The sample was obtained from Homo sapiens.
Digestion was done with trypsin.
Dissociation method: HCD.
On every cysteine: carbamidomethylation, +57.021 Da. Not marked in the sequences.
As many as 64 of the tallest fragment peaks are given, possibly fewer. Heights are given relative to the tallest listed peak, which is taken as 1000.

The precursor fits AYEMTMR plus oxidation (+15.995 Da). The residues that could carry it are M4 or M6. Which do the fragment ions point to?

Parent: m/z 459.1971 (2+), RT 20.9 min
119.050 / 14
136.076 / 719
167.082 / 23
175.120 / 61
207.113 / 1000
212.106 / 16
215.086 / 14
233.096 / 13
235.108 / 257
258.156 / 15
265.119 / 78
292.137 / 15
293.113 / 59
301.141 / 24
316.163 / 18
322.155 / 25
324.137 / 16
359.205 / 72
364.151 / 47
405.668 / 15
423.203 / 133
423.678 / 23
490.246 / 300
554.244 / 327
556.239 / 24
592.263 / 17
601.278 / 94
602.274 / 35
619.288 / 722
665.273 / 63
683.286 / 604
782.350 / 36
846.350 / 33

Result: site M6, AYEMTM[Oxidation]R. ion(s): y2 at 322.155 and y3 at 423.203 | fits: M6 | does not fit: M4.

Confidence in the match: very strong, 99%
Labelled peaks: imm. Y = 136.076 | y1 = 175.120 | a2 = 207.113 | internal MT-H2O = 215.086 | internal MT = 233.096 | b2 = 235.108 | y2-CH4SO = 258.156 | internal YE-CO = 265.119 | internal YE = 293.113 | y2 = 322.155 | y3-CH4SO = 359.205 | b3 = 364.151 | y3 = 423.203 | y6++ = 423.678 | y4-CH4SO = 490.246 | y4 = 554.244 | y5-CH4SO = 619.288 | y5-H2O = 665.273 | y5 = 683.286 | y6-CH4SO = 782.350 | y6 = 846.350